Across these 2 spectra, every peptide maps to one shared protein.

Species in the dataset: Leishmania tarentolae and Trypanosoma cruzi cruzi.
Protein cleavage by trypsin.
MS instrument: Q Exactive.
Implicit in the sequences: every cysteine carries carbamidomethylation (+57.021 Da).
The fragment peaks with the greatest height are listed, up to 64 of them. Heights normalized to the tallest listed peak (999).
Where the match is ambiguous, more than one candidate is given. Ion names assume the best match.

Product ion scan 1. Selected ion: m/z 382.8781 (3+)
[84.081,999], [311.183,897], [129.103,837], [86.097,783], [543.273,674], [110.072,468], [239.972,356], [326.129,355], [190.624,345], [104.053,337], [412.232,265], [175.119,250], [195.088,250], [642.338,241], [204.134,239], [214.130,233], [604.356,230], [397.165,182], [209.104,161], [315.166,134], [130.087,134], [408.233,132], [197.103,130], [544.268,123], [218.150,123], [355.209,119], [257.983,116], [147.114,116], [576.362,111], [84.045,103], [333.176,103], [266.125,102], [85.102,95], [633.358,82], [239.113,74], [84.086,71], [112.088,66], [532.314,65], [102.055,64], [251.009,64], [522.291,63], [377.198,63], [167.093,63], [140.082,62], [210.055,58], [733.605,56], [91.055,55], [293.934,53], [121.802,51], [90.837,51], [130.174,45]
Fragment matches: imm. K-NH3 at 84.081 | imm. M at 104.053 | imm. H at 110.072 | imm. R-NH3 at 112.088 | y(1)-H2O at 129.103 | y(1)-NH3 at 130.087 | y(1) at 147.114 | b(2)-NH3 at 197.103 | b(2) at 214.130 | y(2) at 218.150 | internal GHA at 266.125 | b(3) at 311.183 | internal MGH at 326.129 | y(3) at 355.209 | prec-NH3 3+ at 377.198 | internal MGHA at 397.165 | b(4) at 408.233 | y(4) at 412.232 | y(5) at 543.273 | a(6) at 576.362 | b(6) at 604.356 | y(6) at 642.338
Best match: GRPPPVMGHAK [99%]

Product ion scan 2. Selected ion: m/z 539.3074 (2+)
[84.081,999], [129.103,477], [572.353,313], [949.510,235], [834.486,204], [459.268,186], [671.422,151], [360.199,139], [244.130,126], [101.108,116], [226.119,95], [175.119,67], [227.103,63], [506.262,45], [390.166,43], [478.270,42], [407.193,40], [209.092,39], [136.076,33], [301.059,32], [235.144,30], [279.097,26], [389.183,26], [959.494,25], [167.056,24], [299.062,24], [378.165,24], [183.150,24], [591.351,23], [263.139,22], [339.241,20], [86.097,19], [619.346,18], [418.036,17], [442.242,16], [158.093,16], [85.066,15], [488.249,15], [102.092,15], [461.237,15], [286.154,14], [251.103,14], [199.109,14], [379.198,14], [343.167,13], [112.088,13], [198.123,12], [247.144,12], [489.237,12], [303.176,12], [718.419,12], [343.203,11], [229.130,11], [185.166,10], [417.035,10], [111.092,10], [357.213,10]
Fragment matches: imm. K-NH3 at 84.081 | imm. L/I at 86.097 | a(1) at 101.108 | imm. R-NH3 at 112.088 | imm. Y at 136.076 | y(1)-NH3 at 158.093 | y(1) at 175.119 | b(2)-H2O at 226.119 | b(2)-NH3 at 227.103 | y(2)-NH3 at 229.130 | internal YV-CO at 235.144 | b(2) at 244.130 | internal DY-CO at 251.103 | internal YV at 263.139 | internal DY at 279.097 | y(3)-NH3 at 286.154 | y(3) at 303.176 | y(4) at 360.199 | internal DYV at 378.165 | a(3) at 379.198 | b(3)-H2O at 389.183 | b(3)-NH3 at 390.166 | b(3) at 407.193 | y(5)-NH3 at 442.242 | y(5) at 459.268 | a(4) at 478.270 | b(4)-H2O at 488.249 | b(4)-NH3 at 489.237 | b(4) at 506.262 | y(6) at 572.353 | a(5) at 591.351 | b(5) at 619.346 | y(7) at 671.422 | b(6) at 718.419 | y(8) at 834.486 | y(9) at 949.510
Best match: KDYVIVGGAR [99%]

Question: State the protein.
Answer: 50s ribosomal protein L17, putative (LtaPh_1601600, A0A640KIQ7, Leishmania tarentolae).

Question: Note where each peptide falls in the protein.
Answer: GRPPPVMGHAK (91-101), KDYVIVGGAR (161-170).

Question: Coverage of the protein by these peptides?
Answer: Sequence coverage is 5% (21 of 386 residues).